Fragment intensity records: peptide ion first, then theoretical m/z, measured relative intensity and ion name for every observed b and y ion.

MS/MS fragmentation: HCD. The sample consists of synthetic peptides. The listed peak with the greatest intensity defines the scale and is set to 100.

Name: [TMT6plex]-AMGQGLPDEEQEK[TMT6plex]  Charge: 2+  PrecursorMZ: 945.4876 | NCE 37
301.207 91% "b1"
376.276 76% "y1"
432.248 48% "b2"
489.269 30% "b3"
505.318 32% "y2"
552.275 2% "y7^2"
617.328 53% "b4"
633.377 30% "y3"
674.349 100% "b5"
762.419 20% "y4"
787.433 55% "b6"
891.462 32% "y5"
999.513 20% "b8"
1006.489 6% "y6"
1103.542 64% "y7"
1128.556 5% "b9"
1216.626 5% "y8"
1257.598 5% "b10"
1273.647 9% "y9"
1458.727 4% "y11"
1589.768 2% "y12"

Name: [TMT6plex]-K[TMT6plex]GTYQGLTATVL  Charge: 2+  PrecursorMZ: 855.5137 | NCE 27
231.170 6% "y2"
332.218 2% "y3"
504.303 1% "y5"
547.324 12% "b6^2"
587.428 4% "b1"
603.866 32% "b7^2"
654.390 50% "b8^2"
689.908 61% "b9^2"
740.432 100% "b10^2"
745.497 2% "b3"
789.966 33% "b11^2"
908.561 2% "b4"
1036.619 3% "b5"
1093.641 2% "b6"
1206.725 4% "b7"
1307.772 2% "b8"
1378.809 2% "b9"

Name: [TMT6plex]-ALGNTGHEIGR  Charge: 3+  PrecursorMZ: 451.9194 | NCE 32
175.119 12% "y1"
232.140 12% "y2"
301.207 18% "b1"
306.167 49% "y5^2"
334.677 6% "y6^2"
345.224 45% "y3"
385.201 8% "y7^2"
414.291 22% "b2"
440.746 14% "b7^2"
442.223 2% "y8^2"
470.733 5% "y9^2"
471.313 57% "b3"
474.267 100% "y4"
505.267 13% "b8^2"
527.275 4% "y10^2"
561.809 2% "b9^2"
585.356 66% "b4"
590.320 3% "b10^2"
611.326 53% "y5"
668.347 44% "y6"
686.403 20% "b5"
743.425 70% "b6"
769.395 9% "y7"
883.438 3% "y8"
940.460 8% "y9"
1053.544 2% "y10"